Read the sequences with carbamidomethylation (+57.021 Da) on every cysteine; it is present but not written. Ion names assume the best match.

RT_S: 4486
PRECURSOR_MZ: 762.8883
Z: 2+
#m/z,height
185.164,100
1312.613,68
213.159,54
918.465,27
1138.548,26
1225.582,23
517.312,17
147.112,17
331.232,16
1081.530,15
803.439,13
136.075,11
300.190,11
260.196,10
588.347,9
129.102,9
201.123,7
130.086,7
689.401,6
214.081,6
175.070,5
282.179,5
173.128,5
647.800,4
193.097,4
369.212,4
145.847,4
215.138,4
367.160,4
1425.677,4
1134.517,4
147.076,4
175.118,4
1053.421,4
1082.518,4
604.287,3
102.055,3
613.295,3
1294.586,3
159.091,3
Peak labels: 147.112 = y_1 +K | 260.196 = y_2 +L | 331.232 = y_3 +A | 517.312 = y_4 +W | 588.347 = y_5 +A | 689.401 = y_6 +T | 803.439 = y_7 +N | 918.465 = y_8 +D | 1081.530 = y_9 +Y | 1138.548 = y_10 +G | 1225.582 = y_11 +S | 613.295 = y_11 2+ | 1312.613 = y_12 +S | 213.159 = b_2 +VL | 300.190 = b_3 +S | 129.102 = y_1-H2O | 130.086 = y_1-NH3 | 604.287 = y_11-H2O 2+ | 647.800 = y_12-H2O 2+ | 282.179 = b_3-H2O | 369.212 = b_4-H2O | 185.164 = a_2 | 147.076 = int(SS-CO) | 173.128 = int(LS-CO) | 175.070 = int(SS) | 201.123 = int(LS) | 136.075 = immonium Y | 159.091 = immonium W
ID: VLSSGYDNTAWALK - 0.99
Modifications: none
Calculated monoisotopic mass: 1523.7620 Da
Bond coverage: 12 of 13
Neutral mass: 1523.762 Da
Residues the ladder does not order: V1-L2

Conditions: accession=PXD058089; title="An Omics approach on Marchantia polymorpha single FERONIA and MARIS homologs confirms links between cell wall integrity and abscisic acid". This sample is of Marchantia polymorpha origin. Sample conditions: run type: fraction series; material: thallus with rhizoids; pooled conditions: Tak-1, Tak-2, Mpfer-1, Mpmri-1; extract: strong cation exchange fractionation; fraction: SCX fraction 7. The digesting enzyme was trypsin. Acquired on Q Exactive Plus with HCD.